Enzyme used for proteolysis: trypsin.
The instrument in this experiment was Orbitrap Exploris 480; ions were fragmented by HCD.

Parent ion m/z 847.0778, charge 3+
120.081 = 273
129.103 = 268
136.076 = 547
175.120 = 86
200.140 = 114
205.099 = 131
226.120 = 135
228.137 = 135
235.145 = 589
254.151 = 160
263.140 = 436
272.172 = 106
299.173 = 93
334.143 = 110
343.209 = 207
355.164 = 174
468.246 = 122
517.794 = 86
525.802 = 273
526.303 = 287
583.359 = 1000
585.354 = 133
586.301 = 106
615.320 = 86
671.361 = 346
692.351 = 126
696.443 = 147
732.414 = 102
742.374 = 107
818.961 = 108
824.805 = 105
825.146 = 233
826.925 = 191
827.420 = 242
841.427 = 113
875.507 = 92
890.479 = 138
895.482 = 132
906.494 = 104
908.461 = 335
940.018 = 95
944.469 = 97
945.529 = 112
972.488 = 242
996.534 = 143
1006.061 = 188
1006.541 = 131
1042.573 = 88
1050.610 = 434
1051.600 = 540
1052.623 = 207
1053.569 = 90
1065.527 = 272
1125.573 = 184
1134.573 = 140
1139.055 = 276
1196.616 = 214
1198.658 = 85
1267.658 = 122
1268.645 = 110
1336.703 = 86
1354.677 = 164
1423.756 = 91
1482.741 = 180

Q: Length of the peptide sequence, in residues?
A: The peptide has 23 residues.

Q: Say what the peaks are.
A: y1 at 175.12 | y3 at 343.21 | y5 at 585.35 | y6 at 732.41 | y7 at 895.48 | y8 at 996.53 | y9 at 1125.57 | y10 at 1196.62 | y11 at 1267.66 | y12 at 1354.68 | y13 at 1482.74 | y15++ at 826.93 | y16++ at 908.46 | y18++ at 972.49 | y20++ at 1065.53 | y21++ at 1139.06 | b2 at 263.14 | a2 at 235.15 | GIQ internal at 299.17 | FGE internal at 334.14 | imm. F at 120.08 | imm. Y at 136.08 | y15++ iso1 at 827.42

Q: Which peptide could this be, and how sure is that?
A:
#1 VYFGEGAYGIQSAAETYFNKPAR (confidence 90%)

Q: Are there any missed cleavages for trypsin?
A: None.

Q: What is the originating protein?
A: Penicillin-binding protein 1A (SAMN02745219_01368, A0A1M6F5J0, Desulfofundulus thermosubterraneus), residues 174 to 196.

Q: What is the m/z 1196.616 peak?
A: The ion y10 gives the peak at m/z 1196.616; it corresponds to the last 10 residues (AETYFNKPAR), charge 1+.

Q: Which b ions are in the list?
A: b2.